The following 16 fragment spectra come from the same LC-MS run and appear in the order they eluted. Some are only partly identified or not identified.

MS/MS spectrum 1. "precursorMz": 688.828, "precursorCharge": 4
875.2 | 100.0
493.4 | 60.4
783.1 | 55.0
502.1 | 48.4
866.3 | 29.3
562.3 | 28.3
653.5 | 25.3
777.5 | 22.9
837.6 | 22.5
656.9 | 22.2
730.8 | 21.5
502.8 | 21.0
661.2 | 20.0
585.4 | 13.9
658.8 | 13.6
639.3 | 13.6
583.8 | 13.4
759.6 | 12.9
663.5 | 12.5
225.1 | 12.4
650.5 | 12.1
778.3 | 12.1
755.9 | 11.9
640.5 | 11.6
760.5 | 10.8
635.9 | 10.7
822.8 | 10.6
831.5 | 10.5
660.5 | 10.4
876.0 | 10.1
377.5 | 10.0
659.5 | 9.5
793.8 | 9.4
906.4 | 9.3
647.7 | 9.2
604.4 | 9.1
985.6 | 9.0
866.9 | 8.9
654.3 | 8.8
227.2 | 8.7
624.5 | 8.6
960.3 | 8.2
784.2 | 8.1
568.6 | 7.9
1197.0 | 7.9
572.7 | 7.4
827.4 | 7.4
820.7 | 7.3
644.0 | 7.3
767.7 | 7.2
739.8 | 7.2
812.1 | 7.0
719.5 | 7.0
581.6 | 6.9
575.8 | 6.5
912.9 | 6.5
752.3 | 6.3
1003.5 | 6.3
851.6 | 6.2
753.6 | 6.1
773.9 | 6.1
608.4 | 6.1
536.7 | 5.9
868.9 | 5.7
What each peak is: 225.1 [b2], 227.2 [y2-NH3], 493.4 [b13+++], 502.1 [y10++], 562.3 [y6], 583.8 [b16+++], 660.5 [b11++], 663.5 [y7], 777.5 [y8 or b7], 783.1 [b14++], 831.5 [b15++], 875.2 [b16++], 906.4 [y9 or b8], 985.6 [y10-H2O], 1003.5 [y10]
First choice: SHPEPTKEHYITGSPSPENTSSSGPK picked at isotope +1
Estimated confidence: 99%
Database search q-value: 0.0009

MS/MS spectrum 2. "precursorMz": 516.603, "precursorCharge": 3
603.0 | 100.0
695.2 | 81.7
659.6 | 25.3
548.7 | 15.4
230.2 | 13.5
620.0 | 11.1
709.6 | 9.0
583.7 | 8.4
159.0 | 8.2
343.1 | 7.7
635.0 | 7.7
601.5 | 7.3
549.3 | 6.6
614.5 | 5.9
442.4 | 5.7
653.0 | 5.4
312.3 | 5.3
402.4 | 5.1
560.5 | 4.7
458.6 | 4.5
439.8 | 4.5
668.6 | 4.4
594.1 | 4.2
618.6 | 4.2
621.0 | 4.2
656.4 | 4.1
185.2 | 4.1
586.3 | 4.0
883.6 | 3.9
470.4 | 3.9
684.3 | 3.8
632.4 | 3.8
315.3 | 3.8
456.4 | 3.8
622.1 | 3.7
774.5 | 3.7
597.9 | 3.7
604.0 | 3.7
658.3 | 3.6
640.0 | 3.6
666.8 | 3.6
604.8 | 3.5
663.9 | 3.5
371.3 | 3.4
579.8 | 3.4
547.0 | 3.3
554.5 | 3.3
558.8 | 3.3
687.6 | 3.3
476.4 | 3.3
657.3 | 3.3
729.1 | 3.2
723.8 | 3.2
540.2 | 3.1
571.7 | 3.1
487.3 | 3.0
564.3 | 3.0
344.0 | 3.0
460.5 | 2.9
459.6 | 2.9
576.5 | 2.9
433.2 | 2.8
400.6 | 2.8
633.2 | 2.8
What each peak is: 159.0 [b2], 230.2 [b3], 343.1 [b4], 586.3 [y5], 603.0 [y11++], 659.6 [y12++], 695.2 [y13++]
First choice: SAALPSHPSISQHSK picked at isotope +1
Estimated confidence: 99%
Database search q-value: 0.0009

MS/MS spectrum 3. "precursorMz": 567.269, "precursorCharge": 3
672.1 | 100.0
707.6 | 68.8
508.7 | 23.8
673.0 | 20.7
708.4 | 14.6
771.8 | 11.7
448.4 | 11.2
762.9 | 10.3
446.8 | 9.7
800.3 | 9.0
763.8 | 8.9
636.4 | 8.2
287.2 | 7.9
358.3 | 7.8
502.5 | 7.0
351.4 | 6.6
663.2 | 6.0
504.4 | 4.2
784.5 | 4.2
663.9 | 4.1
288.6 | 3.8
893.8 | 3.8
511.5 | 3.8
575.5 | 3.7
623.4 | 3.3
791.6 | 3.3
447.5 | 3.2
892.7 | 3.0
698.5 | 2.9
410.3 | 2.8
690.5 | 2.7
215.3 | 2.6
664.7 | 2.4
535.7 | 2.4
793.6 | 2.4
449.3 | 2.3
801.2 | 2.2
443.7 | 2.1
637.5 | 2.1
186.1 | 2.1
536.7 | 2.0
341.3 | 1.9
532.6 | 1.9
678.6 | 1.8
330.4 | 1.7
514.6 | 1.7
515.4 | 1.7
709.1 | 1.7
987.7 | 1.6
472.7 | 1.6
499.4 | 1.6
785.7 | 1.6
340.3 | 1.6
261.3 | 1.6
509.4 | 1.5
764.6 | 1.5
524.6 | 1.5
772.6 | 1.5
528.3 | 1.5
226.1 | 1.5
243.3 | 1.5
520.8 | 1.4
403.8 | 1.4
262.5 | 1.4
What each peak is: 287.2 [b3], 358.3 [b4], 448.4 [y12+++], 504.4 [y4], 508.7 [y14-H2O+++], 575.5 [y5], 623.4 [y11++], 672.1 [y12++], 690.5 [y6], 707.6 [y13++], 762.9 [y14-H2O++ or y14-NH3++], 771.8 [y14++], 800.3 [y15++]
First choice: TGQAPGFSYTDAN(+0.98)KNK
Estimated confidence: 65%
Alternatives: TGQAPGFSYTDANKN(+0.98)K, probability 30%

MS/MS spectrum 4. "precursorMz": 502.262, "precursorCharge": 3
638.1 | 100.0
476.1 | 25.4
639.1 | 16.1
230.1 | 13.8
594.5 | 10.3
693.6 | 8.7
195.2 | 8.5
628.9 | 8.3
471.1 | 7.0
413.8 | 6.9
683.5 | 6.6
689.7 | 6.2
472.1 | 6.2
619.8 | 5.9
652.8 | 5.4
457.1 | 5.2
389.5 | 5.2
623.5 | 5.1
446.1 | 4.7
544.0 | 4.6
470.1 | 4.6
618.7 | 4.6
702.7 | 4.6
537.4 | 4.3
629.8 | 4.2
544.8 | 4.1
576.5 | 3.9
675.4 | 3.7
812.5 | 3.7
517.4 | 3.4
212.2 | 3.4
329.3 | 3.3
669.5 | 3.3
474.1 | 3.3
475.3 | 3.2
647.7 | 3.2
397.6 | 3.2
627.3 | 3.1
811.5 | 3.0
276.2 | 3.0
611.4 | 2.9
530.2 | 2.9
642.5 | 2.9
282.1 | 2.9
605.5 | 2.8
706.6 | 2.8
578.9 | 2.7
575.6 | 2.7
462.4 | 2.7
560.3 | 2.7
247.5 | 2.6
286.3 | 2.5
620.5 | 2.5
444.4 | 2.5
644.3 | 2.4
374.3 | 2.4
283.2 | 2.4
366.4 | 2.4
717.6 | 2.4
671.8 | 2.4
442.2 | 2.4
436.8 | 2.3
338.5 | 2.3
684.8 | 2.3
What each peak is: 230.1 [b2], 594.5 [y10++], 623.5 [y5], 628.9 [y11-H2O++], 638.1 [y11++], 693.6 [b6 or y12-NH3++], 811.5 [y7]
First choice: TQSTFKSTEISFK picked at isotope +1
Estimated confidence: 99%
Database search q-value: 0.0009

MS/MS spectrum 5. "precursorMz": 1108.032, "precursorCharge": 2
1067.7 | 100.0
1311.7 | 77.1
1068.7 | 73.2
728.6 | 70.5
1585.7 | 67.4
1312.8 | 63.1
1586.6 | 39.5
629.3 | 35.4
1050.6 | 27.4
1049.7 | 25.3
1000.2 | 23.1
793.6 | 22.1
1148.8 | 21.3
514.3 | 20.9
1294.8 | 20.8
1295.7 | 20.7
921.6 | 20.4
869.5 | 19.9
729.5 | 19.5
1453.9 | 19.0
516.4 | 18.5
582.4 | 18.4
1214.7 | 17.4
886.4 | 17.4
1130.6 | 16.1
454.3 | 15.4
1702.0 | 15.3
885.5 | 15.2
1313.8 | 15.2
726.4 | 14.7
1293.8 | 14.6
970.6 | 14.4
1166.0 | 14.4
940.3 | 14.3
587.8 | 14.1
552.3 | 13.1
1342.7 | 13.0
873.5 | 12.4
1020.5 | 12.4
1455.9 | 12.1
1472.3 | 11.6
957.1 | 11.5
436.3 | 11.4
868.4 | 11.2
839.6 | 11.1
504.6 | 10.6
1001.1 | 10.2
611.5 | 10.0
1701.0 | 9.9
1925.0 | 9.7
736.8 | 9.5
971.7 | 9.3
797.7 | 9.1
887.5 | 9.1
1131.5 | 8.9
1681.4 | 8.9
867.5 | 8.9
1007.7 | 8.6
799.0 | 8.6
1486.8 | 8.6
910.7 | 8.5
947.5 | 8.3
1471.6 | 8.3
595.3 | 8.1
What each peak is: 514.3 [b5], 516.4 [y4], 611.5 [b6-H2O], 629.3 [b6], 726.4 [b7-NH3], 728.6 [y6], 729.5 [y6 isotope], 793.6 [y13++], 839.6 [y7-NH3], 885.5 [b8-H2O], 886.4 [b8-NH3], 887.5 [b8-NH3 isotope], 970.6 [y8], 971.7 [y8 isotope], 1000.2 [y17++], 1050.6 [y9-NH3], 1067.7 [y9], 1068.7 [y9 isotope], 1130.6 [b10-NH3], 1131.5 [b10-NH3 isotope], 1214.7 [y10], 1293.8 [y11-H2O], 1311.7 [y11], 1312.8 [y11 isotope], 1486.8 [b13], 1585.7 [y13], 1586.6 [y13 isotope], 1701.0 [y14]
First choice: SQANLDNC(+57.02)PFPNQPDLQKK picked at isotope +1
Estimated confidence: 55%
Alternatives: SQANLDN(+0.98)C(+57.02)PFPNQPDLQKK, probability 40%

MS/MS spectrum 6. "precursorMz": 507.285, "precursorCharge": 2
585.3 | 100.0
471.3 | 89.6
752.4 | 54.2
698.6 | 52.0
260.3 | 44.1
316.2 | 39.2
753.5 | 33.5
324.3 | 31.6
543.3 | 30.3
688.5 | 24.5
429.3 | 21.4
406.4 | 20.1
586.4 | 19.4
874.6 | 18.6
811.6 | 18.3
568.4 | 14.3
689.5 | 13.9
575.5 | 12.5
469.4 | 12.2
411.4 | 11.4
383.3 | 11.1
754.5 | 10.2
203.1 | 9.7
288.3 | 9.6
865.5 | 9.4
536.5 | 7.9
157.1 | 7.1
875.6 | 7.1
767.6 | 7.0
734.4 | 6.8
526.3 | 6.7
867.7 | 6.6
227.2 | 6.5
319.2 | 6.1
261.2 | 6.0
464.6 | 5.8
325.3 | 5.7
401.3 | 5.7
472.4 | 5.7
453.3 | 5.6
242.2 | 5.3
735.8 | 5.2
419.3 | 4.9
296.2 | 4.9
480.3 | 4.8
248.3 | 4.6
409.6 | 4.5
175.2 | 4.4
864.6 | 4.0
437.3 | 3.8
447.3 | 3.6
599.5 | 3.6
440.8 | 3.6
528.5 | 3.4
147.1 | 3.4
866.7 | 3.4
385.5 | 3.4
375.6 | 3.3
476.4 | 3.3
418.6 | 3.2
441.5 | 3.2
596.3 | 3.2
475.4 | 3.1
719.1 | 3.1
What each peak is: 147.1 [y1], 175.2 [a2], 203.1 [b2], 242.2 [y2-H2O], 260.3 [y2], 288.3 [a3], 316.2 [b3], 401.3 [a4], 406.4 [y7++], 411.4 [b4-H2O], 429.3 [b4], 453.3 [y4-H2O], 471.3 [y4], 472.4 [y4 isotope], 526.3 [b5-NH3], 543.3 [b5], 568.4 [y5-NH3], 585.3 [y5], 586.4 [y5 isotope], 698.6 [y6], 811.6 [y7], 867.7 [b8]
First choice: SDLLNPNLK
Estimated confidence: 99%
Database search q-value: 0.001
Peptide ends: one end was not made by the enzyme

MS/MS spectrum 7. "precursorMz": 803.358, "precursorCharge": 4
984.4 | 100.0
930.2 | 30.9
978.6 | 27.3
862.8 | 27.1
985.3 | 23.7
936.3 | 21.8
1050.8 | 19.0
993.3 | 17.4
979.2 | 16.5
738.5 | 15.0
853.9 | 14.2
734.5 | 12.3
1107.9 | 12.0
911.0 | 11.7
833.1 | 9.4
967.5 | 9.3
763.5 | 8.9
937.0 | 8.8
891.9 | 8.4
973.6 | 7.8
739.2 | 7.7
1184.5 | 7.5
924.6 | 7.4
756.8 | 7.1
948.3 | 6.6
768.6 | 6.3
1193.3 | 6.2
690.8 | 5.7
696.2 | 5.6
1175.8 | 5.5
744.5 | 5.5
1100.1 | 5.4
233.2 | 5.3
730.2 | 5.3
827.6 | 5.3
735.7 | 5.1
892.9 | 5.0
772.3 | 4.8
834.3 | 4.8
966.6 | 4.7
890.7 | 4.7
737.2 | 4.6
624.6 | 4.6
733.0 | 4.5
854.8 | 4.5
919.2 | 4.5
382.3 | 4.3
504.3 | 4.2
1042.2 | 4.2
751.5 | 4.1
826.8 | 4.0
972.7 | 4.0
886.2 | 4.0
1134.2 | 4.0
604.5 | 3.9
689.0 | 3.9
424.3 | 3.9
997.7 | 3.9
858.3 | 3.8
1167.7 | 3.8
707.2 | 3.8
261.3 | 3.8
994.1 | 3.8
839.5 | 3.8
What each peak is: 233.2 [a2], 261.3 [b2], 424.3 [b3], 763.5 [y6], 853.9 [y14-H2O++], 862.8 [y14++], 891.9 [y22+++], 911.0 [y23+++], 930.2 [y24+++], 936.3 [y15++], 973.6 [b17++], 984.4 [y25+++], 993.3 [y16++], 1050.8 [y17++], 1107.9 [y18++], 1193.3 [y20++]
First choice: FIYGGC(+57.02)QGNNNNFQSEN(+0.98)VC(+57.02)KDIC(+57.02)SQKK
Estimated confidence: 35%
Alternatives: FIYGGC(+57.02)QGNNNNFQSENVC(+57.02)KDIC(+57.02)SQ(+0.98)KK, probability 20%; FIYGGC(+57.02)QGNNNNFQ(+0.98)SENVC(+57.02)KDIC(+57.02)SQKK, probability 10%; FIYGGC(+57.02)QGNNNN(+0.98)FQSENVC(+57.02)KDIC(+57.02)SQKK, probability 5%; anything else, probability 30%

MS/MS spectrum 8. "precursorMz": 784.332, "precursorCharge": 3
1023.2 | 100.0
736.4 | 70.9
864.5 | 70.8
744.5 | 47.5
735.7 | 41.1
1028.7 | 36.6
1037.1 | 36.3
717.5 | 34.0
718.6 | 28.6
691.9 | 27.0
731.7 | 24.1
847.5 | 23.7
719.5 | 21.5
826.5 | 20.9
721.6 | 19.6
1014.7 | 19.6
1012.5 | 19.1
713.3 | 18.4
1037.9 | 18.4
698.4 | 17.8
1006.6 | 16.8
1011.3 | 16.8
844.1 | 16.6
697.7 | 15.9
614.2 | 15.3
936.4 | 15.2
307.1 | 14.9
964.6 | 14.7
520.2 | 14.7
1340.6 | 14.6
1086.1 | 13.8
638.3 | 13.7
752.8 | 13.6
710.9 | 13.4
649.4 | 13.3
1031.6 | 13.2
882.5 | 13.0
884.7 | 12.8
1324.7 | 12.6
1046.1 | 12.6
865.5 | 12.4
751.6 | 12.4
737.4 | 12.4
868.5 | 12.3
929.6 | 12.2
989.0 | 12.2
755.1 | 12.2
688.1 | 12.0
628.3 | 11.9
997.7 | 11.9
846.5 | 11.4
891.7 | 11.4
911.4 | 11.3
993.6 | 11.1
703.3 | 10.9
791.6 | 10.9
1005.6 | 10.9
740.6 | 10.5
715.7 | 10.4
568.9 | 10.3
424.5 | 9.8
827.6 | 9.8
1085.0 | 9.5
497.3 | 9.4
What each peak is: 307.1 [y2], 649.4 [y5], 698.4 [b6], 736.4 [y6], 737.4 [y6 isotope], 744.5 [b13++], 826.5 [b7], 847.5 [y7-NH3], 864.5 [y7], 865.5 [y7 isotope], 964.6 [y17++ or b17-H2O++], 1023.2 [b18++], 1037.1 [y18-H2O++], 1046.1 [y18++], 1340.6 [b12]
First choice: FIYGGC(+57.02)QGNN(+0.98)NNFQSENVC(+57.02)K
Estimated confidence: 40%
Alternatives: FIYGGC(+57.02)QGNNN(+0.98)NFQSENVC(+57.02)K, probability 30%; FIYGGC(+57.02)QGN(+0.98)NNNFQSENVC(+57.02)K, probability 15%; FIYGGC(+57.02)QGNNNN(+0.98)FQSENVC(+57.02)K, probability 10%

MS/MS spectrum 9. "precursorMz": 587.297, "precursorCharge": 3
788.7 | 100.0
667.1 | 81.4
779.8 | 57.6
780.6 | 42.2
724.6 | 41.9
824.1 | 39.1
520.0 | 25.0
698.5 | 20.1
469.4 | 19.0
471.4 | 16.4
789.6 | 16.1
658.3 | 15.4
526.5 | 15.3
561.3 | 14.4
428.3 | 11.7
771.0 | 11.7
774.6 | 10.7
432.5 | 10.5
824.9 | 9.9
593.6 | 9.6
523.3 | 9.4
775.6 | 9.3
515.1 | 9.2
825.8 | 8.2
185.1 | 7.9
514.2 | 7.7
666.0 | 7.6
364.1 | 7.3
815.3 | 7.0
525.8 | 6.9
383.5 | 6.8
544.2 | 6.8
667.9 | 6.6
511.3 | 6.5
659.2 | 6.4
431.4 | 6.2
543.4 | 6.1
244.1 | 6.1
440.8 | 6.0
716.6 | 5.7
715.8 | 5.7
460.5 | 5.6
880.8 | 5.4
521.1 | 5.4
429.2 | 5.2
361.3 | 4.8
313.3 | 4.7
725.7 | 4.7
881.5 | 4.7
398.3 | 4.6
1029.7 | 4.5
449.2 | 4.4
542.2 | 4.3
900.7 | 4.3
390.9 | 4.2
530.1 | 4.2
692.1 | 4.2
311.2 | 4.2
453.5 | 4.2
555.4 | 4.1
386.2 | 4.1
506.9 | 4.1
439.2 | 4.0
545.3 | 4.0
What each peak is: 185.1 [b2], 313.3 [b3], 361.3 [y2], 428.3 [b4], 432.5 [y3 or b9-NH3++], 469.4 [y7++], 525.8 [y8++], 561.3 [y4], 658.3 [y11-H2O++ or y11-NH3++], 667.1 [y11++], 724.6 [y12++], 788.7 [y13++], 824.1 [y14++]
First choice: IAQDPKGLGTW(+31.99)EAWR
Estimated confidence: 90%
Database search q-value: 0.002

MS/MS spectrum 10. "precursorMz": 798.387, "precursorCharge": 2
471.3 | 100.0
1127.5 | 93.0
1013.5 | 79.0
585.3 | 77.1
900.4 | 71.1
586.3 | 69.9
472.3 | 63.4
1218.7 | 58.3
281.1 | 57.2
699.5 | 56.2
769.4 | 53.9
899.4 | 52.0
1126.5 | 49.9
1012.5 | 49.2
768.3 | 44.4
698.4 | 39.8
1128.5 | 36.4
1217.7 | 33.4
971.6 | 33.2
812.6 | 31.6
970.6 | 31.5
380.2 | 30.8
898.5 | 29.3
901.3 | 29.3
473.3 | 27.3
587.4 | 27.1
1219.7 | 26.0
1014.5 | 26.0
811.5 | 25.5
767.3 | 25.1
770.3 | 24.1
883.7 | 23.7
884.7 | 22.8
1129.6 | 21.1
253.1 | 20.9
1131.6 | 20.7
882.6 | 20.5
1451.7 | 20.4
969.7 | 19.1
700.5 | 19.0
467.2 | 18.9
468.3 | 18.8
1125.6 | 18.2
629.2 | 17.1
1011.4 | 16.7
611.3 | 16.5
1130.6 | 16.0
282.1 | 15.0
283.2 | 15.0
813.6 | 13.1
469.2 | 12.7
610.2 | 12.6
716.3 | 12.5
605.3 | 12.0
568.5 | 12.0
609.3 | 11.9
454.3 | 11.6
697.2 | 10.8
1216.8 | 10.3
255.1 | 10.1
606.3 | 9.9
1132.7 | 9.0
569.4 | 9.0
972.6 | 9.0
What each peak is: 253.1 [a2], 281.1 [b2], 380.2 [b3], 454.3 [y4-NH3], 467.2 [b4], 471.3 [y4], 585.3 [y5], 609.3 [b5-H2O], 610.2 [b5-NH3], 697.2 [b6-NH3], 698.4 [y6], 767.3 [b7-H2O], 811.5 [y7], 882.6 [y8], 898.5 [b8], 969.7 [y9], 1011.4 [b9], 1125.6 [b10], 1129.6 [y10], 1130.6 [y10 isotope], 1216.8 [y11]
First choice: C(+39.99)HVSC(+57.02)SALLNPNLK
Estimated confidence: 75%
Alternatives: anything else, probability 25%

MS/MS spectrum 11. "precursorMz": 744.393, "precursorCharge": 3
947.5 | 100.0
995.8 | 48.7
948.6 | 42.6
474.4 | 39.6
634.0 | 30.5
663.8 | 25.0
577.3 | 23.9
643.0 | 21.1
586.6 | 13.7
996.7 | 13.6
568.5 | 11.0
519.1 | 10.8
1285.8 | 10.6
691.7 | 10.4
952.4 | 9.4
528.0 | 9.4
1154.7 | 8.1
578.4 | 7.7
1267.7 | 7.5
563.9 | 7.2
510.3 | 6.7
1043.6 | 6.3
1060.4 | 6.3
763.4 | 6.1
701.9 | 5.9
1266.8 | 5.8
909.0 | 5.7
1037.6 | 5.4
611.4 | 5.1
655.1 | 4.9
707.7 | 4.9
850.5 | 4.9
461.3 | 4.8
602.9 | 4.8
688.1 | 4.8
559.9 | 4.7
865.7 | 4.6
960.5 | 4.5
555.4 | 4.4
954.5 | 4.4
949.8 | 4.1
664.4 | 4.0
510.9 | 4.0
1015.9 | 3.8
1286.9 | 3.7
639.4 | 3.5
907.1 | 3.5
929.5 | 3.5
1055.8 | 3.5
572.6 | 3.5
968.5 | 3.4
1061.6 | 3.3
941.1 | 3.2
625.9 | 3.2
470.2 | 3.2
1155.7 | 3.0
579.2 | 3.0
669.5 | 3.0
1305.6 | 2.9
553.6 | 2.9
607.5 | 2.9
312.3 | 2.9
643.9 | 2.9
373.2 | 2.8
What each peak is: 461.3 [y3-NH3], 474.4 [y8++], 528.0 [b11-H2O++], 577.3 [y16+++ or b12-H2O++], 586.6 [b12++], 607.5 [y4], 634.0 [b13-H2O++], 643.0 [b13++], 691.7 [b14++], 850.5 [y7], 929.5 [y8-H2O], 947.5 [y8], 948.6 [y8 isotope], 952.4 [y18++], 995.8 [y19++], 1154.7 [b12-NH3], 1155.7 [b12-NH3 isotope]
First choice: QLSSSGRPTASVIPSGVEW(+31.99)IK
Estimated confidence: 40%
Alternatives: anything else, probability 60%

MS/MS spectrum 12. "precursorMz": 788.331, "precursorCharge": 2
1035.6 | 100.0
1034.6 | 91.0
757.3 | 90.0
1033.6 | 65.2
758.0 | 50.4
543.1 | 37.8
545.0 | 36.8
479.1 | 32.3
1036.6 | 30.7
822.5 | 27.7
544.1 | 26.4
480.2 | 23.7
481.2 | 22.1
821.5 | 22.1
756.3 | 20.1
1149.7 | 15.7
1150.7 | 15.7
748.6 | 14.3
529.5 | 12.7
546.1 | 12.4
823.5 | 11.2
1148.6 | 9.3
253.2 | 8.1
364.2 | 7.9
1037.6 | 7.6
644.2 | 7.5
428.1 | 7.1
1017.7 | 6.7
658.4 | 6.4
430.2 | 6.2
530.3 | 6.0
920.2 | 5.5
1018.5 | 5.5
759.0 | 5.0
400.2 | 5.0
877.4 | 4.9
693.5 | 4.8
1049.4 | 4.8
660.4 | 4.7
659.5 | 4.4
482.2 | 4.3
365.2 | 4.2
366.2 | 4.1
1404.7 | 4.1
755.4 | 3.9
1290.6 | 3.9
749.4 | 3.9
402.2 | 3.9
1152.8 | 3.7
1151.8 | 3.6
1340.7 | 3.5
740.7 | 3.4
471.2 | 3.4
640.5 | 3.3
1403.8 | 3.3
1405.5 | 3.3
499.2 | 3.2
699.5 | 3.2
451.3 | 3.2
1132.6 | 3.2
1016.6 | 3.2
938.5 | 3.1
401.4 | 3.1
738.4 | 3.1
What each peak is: 400.2 [a3], 428.1 [b3], 529.5 [y4], 530.3 [y4 isotope], 543.1 [b4], 640.5 [y5-H2O], 658.4 [y5], 755.4 [b6], 821.5 [y6], 1016.6 [y8-NH3], 1033.6 [y8], 1148.6 [y9]
First choice: C(+39.99)M(+15.99)HDPDYEQLLR
Estimated confidence: 40%
Alternatives: anything else, probability 60%

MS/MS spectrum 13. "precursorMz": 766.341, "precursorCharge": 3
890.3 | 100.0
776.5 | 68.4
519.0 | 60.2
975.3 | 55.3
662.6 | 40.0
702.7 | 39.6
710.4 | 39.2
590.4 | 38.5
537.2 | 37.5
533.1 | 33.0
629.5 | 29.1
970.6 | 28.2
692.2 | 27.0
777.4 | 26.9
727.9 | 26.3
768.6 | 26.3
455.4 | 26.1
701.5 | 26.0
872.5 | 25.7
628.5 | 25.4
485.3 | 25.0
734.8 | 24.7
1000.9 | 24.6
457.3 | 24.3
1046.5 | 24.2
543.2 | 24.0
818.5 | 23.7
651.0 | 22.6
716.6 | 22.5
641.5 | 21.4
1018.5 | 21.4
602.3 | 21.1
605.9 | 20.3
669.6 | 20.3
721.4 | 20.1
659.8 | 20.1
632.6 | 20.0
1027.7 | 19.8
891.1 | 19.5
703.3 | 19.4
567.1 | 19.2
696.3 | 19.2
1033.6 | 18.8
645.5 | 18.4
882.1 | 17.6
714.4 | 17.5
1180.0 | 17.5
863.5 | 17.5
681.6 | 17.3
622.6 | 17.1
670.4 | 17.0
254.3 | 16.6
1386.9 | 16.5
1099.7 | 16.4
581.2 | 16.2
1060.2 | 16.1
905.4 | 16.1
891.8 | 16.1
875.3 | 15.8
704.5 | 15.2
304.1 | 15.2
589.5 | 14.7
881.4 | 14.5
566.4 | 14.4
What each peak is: 533.1 [y9++], 645.5 [y6-NH3], 662.6 [y6], 703.3 [b7], 776.5 [y7], 777.4 [y7 isotope], 818.5 [b14++], 890.3 [y15++], 905.4 [b8], 1018.5 [y17++]
First choice: GM(+15.99)GAWPSW(+15.99)TLNC(+57.02)QNSDTLAR
Estimated confidence: 30%
Alternatives: GMGAW(+15.99)PSW(+15.99)TLNC(+57.02)QNSDTLAR, probability 5%; anything else, probability 65%

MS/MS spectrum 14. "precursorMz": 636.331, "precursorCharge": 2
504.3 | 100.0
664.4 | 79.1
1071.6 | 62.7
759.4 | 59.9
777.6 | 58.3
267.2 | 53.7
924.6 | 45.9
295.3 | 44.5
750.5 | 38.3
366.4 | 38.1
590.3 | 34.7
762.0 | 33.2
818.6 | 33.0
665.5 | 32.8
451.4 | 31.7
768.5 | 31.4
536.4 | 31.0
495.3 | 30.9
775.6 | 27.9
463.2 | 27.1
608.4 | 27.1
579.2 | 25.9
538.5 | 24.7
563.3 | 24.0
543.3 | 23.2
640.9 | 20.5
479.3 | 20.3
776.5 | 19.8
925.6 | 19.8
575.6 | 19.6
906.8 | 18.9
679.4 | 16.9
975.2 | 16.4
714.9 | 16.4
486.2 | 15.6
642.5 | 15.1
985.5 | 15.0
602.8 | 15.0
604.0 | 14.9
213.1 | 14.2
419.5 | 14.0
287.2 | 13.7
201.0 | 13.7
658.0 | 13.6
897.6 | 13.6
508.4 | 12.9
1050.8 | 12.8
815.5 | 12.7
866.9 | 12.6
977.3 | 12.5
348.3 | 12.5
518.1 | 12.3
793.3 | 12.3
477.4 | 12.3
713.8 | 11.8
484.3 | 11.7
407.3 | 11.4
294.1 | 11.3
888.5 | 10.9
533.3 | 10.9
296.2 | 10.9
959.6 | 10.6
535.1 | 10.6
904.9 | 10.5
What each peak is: none
First choice: unassigned

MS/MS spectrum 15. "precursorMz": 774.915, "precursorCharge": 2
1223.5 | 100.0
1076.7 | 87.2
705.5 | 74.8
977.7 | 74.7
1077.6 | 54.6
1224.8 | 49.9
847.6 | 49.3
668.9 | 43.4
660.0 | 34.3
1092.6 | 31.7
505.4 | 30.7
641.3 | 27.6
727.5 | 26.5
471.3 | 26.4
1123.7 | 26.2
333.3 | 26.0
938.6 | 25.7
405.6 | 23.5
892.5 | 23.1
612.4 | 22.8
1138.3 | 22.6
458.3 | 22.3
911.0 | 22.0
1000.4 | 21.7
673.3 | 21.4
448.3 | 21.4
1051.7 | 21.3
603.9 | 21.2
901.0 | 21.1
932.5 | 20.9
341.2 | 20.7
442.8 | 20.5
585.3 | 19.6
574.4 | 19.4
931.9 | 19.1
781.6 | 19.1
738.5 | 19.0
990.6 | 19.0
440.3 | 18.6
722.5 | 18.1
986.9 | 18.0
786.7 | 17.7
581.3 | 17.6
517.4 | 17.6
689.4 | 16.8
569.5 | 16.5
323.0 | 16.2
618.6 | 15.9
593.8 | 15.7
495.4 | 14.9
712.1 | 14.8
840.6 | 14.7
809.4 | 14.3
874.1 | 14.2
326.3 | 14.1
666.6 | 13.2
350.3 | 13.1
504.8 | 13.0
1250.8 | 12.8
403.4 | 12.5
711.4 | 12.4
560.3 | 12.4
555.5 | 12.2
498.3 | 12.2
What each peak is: 326.3 [b3], 333.3 [y3], 448.3 [y4], 505.4 [y5], 569.5 [b5-H2O], 612.4 [y12++], 668.9 [y13++], 705.5 [y7], 847.6 [y9], 1076.7 [y11], 1077.6 [y11 isotope], 1223.5 [y12]
First choice: VLLFNN(+0.98)AASLGDVSK
Estimated confidence: 65%
Alternatives: VLLFN(+0.98)NAASLGDVSK, probability 30%

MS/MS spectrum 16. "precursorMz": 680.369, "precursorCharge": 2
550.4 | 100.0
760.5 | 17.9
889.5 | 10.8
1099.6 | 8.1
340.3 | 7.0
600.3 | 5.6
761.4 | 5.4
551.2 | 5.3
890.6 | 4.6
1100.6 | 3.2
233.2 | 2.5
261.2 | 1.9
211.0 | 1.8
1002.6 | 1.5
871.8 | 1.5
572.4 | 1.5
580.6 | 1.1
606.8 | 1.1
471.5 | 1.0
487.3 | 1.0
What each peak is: 233.2 [a2], 261.2 [b2], 340.3 [b3-H2O], 550.4 [y9++], 600.3 [b5], 760.5 [y6], 761.4 [y6 isotope], 889.5 [y7], 890.6 [y7 isotope], 1099.6 [y9], 1100.6 [y9 isotope]
First choice: FLPLEPW(+31.99)QIGK
Estimated confidence: 85%
Alternatives: anything else, probability 15%
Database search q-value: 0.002

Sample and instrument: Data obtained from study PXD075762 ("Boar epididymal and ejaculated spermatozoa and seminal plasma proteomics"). The sample was prepared from Sus scrofa domesticus. The sample: strain: Pietrain; material: epididymal spermatozoa; health: mature fertile; fraction: gel band 18; extract: SDS extraction, SDS-PAGE in-gel tryptic digest. The protein sample was treated with trypsin for digestion. Tandem mass spectra were obtained on LTQ Orbitrap Velos by means of CID fragmentation. The fragment scans are low resolution (about ±0.5 m/z).